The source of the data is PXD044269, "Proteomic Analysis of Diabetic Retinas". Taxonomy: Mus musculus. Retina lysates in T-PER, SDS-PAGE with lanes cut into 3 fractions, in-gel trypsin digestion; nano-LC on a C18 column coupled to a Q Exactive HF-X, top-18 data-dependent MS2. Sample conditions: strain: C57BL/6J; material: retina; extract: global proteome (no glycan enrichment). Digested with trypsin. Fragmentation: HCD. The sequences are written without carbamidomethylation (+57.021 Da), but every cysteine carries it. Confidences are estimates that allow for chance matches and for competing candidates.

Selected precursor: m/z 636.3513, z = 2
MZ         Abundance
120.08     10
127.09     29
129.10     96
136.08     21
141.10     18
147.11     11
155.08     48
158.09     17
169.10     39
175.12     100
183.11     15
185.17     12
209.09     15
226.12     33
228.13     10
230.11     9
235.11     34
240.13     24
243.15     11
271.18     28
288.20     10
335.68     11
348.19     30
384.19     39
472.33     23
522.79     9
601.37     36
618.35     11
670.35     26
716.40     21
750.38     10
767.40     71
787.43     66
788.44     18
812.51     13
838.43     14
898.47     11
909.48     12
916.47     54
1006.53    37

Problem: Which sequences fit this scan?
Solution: LNKEADEALLR 99%

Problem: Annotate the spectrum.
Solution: 158.09: y1-NH3; 175.12: y1; 228.13: b2; 271.18: y2-NH3; 288.20: y2; 472.33: y4; 522.79: y9^2; 601.37: y5; 716.40: y6; 787.43: y7; 898.47: y8-H2O; 916.47: y8
Likely co-fragmented peptide: GPLPAAPPTAPER (2+, m/z 637.35): 155.08: b2; 670.35: y6; 767.40: y7; 909.48: y9; 1006.53: y10